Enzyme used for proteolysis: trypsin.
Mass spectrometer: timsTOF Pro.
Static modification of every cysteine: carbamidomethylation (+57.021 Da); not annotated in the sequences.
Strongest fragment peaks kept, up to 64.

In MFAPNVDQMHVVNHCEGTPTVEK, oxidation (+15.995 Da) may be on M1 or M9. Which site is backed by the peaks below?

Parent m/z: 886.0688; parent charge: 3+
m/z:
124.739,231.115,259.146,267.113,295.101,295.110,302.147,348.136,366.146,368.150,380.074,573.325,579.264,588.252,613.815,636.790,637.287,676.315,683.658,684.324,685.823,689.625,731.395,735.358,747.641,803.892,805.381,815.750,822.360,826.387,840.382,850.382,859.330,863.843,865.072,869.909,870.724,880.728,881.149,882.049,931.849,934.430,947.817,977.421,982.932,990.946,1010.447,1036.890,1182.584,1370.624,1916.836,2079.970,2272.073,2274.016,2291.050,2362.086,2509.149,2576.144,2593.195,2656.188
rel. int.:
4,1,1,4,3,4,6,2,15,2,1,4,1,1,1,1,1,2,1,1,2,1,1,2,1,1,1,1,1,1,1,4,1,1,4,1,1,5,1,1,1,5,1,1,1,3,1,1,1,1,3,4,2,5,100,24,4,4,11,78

The location is M1: M[Oxidation]FAPNVDQMHVVNHCEGTPTVEK. What is seen for b3 at 366.146, y20 at 2291.050 and y21 at 2362.086 fits M1 and does not fit M9.

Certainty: 0.99
Marked peaks: {"267.11": "a2", "295.11": "b2", "302.15": "b3-64", "348.14": "b3-18", "366.15": "b3", "573.33": "y5", "579.26": "y10^2", "676.32": "b6", "684.32": "b12-18^2", "685.82": "y12^2", "731.40": "y7", "735.36": "y13^2", "803.89": "y14^2", "982.93": "b17-18^2", "990.95": "y17^2", "1370.62": "y12", "2079.97": "y18", "2274.02": "y20-17", "2291.05": "y20", "2362.09": "y21", "2509.15": "y22", "2656.19": "parent"}